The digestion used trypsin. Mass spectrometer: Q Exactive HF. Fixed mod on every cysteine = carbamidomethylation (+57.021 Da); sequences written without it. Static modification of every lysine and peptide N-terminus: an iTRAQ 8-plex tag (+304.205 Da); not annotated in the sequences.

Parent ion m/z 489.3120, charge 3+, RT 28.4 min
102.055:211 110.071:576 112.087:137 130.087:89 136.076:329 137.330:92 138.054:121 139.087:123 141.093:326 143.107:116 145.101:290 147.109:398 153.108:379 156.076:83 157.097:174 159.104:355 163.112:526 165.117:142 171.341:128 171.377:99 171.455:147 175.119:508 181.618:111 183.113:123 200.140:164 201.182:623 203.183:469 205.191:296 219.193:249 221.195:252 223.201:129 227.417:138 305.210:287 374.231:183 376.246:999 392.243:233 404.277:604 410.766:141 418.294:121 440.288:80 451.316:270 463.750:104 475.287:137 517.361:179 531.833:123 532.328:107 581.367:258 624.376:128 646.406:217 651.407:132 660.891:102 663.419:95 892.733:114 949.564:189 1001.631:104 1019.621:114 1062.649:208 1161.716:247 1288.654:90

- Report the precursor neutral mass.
  The value is 1464.914 Da, the product of (m/z − 1.00728) and 3.

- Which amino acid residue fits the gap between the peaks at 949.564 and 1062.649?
  It works out to 113.085, which fits leucine or isoleucine (L/I) (residue mass 113.084).

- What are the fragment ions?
  175.12 = y1+ +R, 410.77 = y4++ +NVK, 949.56 = y5+ +E, 475.29 = y5++, 1062.65 = y6+ +I, 531.83 = y6++, 404.28 = b1+ +V, 517.36 = b2+ +I, 646.41 = b3+ +E, 102.06 = imm E, 112.09 = imm R-NH3, 305.21 = whole tag

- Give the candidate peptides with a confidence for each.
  {"VIENVKR": "85%"}